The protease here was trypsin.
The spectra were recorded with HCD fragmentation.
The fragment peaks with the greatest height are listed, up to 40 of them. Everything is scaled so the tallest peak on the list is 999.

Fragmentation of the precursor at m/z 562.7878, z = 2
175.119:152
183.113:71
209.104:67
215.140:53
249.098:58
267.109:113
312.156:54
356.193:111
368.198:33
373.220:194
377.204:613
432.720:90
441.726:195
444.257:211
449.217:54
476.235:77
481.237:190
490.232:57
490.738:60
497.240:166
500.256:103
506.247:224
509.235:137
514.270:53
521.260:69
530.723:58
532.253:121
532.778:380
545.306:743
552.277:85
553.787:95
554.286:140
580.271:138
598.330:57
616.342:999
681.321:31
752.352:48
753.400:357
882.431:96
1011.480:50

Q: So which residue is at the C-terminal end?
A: Residue: arginine (R).

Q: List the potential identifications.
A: (+42.01)-LSEHATAPTR
Confidence: 99%

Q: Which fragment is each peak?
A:
  175.119 y1
  209.104 int HA
  215.140 a2
  249.098 int EH-H2O
  267.109 int EH
  356.193 y3-NH3
  368.198 y7-H2O++
  373.220 y3
  377.204 y7++
  432.720 y8-H2O++
  441.726 y8++
  444.257 y4
  476.235 y9-H2O++
  509.235 b4
  545.306 y5
  552.277 a5
  553.787 prec-H2O++
  580.271 b5
  598.330 y6-H2O
  616.342 y6
  681.321 b6
  752.352 b7
  753.400 y7

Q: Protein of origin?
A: Deoxyuridine 5'-triphosphate nucleotidohydrolase, mitochondrial (DUT, P33316), residues 119 to 128.

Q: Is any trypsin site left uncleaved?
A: None were missed.

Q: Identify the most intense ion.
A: The peak at m/z 616.342 is y6: the last 6 residues (ATAPTR), charge 1+.